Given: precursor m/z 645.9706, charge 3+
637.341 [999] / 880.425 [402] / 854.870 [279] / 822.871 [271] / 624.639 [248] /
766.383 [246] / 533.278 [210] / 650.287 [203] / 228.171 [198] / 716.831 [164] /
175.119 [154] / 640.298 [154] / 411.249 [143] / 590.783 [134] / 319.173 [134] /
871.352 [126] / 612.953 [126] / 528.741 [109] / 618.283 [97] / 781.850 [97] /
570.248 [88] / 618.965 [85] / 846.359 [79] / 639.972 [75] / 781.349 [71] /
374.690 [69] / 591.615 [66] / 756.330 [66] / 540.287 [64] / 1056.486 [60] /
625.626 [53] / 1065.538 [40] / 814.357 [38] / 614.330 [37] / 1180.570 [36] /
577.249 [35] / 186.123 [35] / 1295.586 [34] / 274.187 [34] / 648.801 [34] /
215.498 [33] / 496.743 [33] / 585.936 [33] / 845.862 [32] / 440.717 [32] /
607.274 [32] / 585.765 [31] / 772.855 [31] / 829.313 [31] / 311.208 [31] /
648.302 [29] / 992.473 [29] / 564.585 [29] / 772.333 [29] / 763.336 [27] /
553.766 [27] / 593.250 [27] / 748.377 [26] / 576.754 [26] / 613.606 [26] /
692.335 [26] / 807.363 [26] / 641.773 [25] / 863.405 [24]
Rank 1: VKM[Oxidation]EHDDGKNEPEHVR
Reliability: 99%
Molecular formula: C79H126N26O29S
Monoisotopic mass: 1934.8905 Da
Intensity explained: 87%
Protein's organism: Nasonia vitripennis
Order not fixed by the main ion series: V1-K2, G8-K9
Peak labels:
637.341 [999] y_5 / 880.425 [402] y_7 / 854.870 [279] y_14^2 / 822.871 [271] y_14-64^2 / 624.639 [248] p-64^3 /
766.383 [246] y_6 / 533.278 [210] y_9^2 / 650.287 [203] b_11^2 / 228.171 [198] b_2 / 716.831 [164] y_12^2 /
175.119 [154] y_1 / 640.298 [154] p-17^3 / 411.249 [143] y_3 / 590.783 [134] y_10^2 / 319.173 [134] y_5^2 /
871.352 [126] b_7 / 612.953 [126] none / 528.741 [109] b_9^2 / 618.283 [97] none / 781.850 [97] y_13^2+i /
570.248 [88] y_14^3 / 618.965 [85] none / 846.359 [79] y_14-17^2 / 639.972 [75] p-18^3 / 781.349 [71] y_13^2 /
374.690 [69] y_6-18^2 / 591.615 [66] none / 756.330 [66] b_6 / 540.287 [64] y_4 / 1056.486 [60] b_9 /
625.626 [53] none / 1065.538 [40] y_9 / 814.357 [38] none / 614.330 [37] none / 1180.570 [36] y_10 /
577.249 [35] b_10-17^2 / 186.123 [35] internal GK / 1295.586 [34] y_11 / 274.187 [34] y_2 / 648.801 [34] y_11^2+i /
215.498 [33] none / 496.743 [33] none / 585.936 [33] none / 845.862 [32] y_14-18^2 / 440.717 [32] y_7^2 /
607.274 [32] none / 585.765 [31] b_10^2 / 772.855 [31] none / 829.313 [31] none / 311.208 [31] b_3-64 /
648.302 [29] y_11^2 / 992.473 [29] b_9-64 / 564.585 [29] none / 772.333 [29] none / 763.336 [27] b_13^2 /
553.766 [27] none / 593.250 [27] none / 748.377 [26] y_6-18 / 576.754 [26] b_10-18^2 / 613.606 [26] none /
692.335 [26] b_6-64 / 807.363 [26] b_7-64 / 641.773 [25] b_11-17^2 / 863.405 [24] y_7-17

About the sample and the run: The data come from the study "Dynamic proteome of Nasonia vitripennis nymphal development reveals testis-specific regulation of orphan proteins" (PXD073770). The sample was obtained from Nasonia vitripennis. The protease used was trypsin. What were the spectra measured on? Q Exactive HF.